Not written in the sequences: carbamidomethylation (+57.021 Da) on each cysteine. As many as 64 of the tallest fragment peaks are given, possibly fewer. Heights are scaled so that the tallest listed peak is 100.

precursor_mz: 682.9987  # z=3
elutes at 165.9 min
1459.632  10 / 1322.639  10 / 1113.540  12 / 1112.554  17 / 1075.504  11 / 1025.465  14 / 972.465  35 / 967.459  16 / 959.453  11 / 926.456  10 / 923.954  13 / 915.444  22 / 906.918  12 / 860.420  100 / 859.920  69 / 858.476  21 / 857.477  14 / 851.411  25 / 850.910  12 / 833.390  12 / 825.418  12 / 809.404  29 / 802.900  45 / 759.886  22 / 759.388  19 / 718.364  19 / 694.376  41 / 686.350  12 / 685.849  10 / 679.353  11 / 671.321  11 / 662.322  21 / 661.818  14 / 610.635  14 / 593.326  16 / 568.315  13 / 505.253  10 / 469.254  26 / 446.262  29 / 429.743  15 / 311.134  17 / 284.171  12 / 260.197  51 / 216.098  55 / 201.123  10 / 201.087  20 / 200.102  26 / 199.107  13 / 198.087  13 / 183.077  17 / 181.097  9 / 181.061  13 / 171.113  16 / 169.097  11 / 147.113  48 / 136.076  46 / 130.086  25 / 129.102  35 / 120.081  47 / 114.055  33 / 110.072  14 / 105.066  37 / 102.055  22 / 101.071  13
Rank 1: [Acetyl]-ASQNSFRIEYDTFGELK 99%
PTMs: acetylation on the N-terminus
Formula: C91H135N23O31
Calculated mass: 2045.9694 Da
Mass error: +2.4 ppm
Matched intensity: 68%
Bonds covered: 14 of 16
Taxon: Homo sapiens
Stretches of unproven order: I8-E9, G14-E15
Ion assignments: y14^2 13C (860.420); y14^2 (859.920); int SQ (216.098); y2 (260.197); y1 (147.113); immonium F (120.081); immonium Y (136.076); y13^2 (802.900); y6 (694.376); y1-H2O (129.102); y8 (972.465); b1 (114.055); y7 (809.404); y4 (446.262); y1-NH3 (130.086); y14-NH3^2 (851.411); y15-NH3^2 (915.444); immonium E (102.055); y12^2 13C (759.886); b2 (201.087); y12^2 (759.388); b3-H2O (311.134); b2-H2O (183.077); y16^2 (967.459); y5 (593.326); y15^2 (923.954); immonium Q (101.071); int SQ-H2O (198.087); y14-H2O^2 (850.910); b7 (833.390); y11^2 13C (686.350); y11^2 (685.849); int NSFR (505.253)

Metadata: This sample is of Homo sapiens origin. Proteomic profiling of purified human hepatocytes and the HepG2 hepatoma cell line. Runs appear to include lysate (L) and trypsin-digest (T) preparations across several sample batches. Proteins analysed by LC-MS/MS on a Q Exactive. Sample details: method: Q Exactive, LC-MS/MS. These are HCD spectra.